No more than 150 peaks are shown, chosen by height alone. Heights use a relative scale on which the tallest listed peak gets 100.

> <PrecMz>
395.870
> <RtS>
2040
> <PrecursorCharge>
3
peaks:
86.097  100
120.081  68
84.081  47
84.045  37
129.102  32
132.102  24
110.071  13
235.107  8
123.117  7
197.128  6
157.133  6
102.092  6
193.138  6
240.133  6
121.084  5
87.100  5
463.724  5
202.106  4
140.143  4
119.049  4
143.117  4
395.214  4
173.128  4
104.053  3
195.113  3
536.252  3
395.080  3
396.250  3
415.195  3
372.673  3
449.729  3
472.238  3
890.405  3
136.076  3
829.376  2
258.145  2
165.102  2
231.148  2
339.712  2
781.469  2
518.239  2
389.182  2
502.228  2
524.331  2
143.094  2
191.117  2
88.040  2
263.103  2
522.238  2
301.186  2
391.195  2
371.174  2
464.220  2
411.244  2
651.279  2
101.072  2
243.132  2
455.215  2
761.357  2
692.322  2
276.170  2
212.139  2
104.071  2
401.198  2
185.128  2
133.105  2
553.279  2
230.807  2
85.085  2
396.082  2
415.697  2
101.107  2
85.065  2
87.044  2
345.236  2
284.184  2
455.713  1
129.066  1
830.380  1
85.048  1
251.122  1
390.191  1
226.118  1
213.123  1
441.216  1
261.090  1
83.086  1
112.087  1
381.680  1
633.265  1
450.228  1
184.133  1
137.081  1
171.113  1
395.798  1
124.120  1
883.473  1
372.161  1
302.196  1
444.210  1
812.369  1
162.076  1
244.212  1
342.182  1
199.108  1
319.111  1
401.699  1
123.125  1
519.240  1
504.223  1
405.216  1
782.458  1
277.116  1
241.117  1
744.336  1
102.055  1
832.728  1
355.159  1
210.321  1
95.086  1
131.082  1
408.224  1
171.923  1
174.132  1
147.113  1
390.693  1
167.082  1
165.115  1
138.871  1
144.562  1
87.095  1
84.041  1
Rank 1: KEMFKDFQL
Confidence: firm, 99%
Modified residues: none | Formula: C55H84N12O15S | Matched intensity: 61% | Measured neutral mass: 1184.588 Da | Order not shown by the fragments: K1-E2, K5-D6
Annotated peaks: {"84.05": "imm(E-H2O)", "84.08": "imm(K-NH3)", "85.05": "imm(E-H2O) 13C", "85.09": "imm(K-NH3) 13C", "86.10": "imm(L/I)", "87.10": "imm(L/I) 13C", "88.04": "imm(D)", "101.07": "imm(Q)", "101.11": "a(1)", "102.06": "imm(E)", "104.05": "imm(M)", "120.08": "imm(F)", "121.08": "imm(F) 13C", "132.10": "y(1)", "133.11": "y(1) 13C", "235.11": "internal DF-CO", "240.13": "b(2)-H2O", "241.12": "b(2)-NH3", "243.13": "y(2)-NH3", "258.15": "b(2)", "261.09": "internal EM", "263.10": "internal DF", "276.17": "internal FK", "371.17": "b(3)-H2O", "372.16": "b(3)-NH3", "381.68": "b(6)-NH3++", "389.18": "b(3)", "390.19": "b(6)++", "390.69": "b(6)++ 13C", "391.20": "internal FKD", "455.22": "b(7)-NH3++", "455.71": "b(7)-NH3++ 13C", "463.72": "b(7)++", "518.24": "b(4)-H2O", "519.24": "b(4)-H2O 13C", "522.24": "internal MFKD", "536.25": "b(4)", "761.36": "b(6)-H2O"}

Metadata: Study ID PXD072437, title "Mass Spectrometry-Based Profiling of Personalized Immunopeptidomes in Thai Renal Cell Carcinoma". Sampled organism(s): Homo sapiens. Tissue pulverised and lysed; HLA class I complexes immunopurified with W6/32 antibody on Protein G; peptides eluted in 10% acetic acid; offline RP-HPLC into 11 pooled fractions; nano LC-MS/MS on Q Exactive, label-free. Sample details: material: kidney tumour tissue; clinical group: renal cell carcinoma; extract: HLA class I immunopeptides (W6/32 immunoprecipitation); fraction: 6. Peptides analyzed as is, no protease digest. Measurements were performed with Q Exactive HF as the instrument.